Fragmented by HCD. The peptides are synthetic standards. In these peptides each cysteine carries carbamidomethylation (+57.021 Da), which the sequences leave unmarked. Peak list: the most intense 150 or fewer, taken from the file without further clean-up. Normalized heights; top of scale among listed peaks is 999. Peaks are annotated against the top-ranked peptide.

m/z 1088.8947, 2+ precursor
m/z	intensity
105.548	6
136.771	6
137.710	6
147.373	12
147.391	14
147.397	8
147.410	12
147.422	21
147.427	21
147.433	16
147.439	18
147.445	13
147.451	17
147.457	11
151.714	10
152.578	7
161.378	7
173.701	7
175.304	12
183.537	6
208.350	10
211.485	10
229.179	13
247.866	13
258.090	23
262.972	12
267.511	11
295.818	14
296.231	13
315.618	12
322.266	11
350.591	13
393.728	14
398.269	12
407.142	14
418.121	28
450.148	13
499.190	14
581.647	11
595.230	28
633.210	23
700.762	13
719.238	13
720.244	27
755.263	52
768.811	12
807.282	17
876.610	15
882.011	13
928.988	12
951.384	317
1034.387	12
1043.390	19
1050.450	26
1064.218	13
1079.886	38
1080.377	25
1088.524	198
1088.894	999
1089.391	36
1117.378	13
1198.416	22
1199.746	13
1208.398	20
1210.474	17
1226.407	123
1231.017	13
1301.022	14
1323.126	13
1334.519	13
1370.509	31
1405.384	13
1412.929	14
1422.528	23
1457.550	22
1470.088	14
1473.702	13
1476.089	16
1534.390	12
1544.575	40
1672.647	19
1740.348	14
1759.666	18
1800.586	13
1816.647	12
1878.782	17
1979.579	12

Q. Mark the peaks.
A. y4 (595.230), y5 (755.263), y7 (951.384), y8 (1050.450), y9 (1210.474), y10 (1370.509), y11 (1457.550), y12 (1544.575), y13 (1672.647), y14 (1759.666), b2 (258.090), b3 (418.121), b5 (633.210), b6 (720.244), b7 (807.282), b10 (1226.407), b12 (1422.528), b10-H2O (1208.398), a10 (1198.416), parent-H2O^2 (1079.886), parent^2 (1088.894), parent^2+i (1089.391)

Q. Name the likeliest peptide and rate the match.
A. PCCSQSSCCVPVCCQCK - confident, 99%

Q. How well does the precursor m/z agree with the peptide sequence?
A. Against the calculated m/z of 1088.8951, the error is -0.4 ppm.

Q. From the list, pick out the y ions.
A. y4, y5, y7, y8, y9, y10, y11, y12, y13 and y14.

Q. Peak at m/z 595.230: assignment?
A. The annotation at m/z 595.230 is y4, which stands for the last 4 residues (CQCK), charge 1+.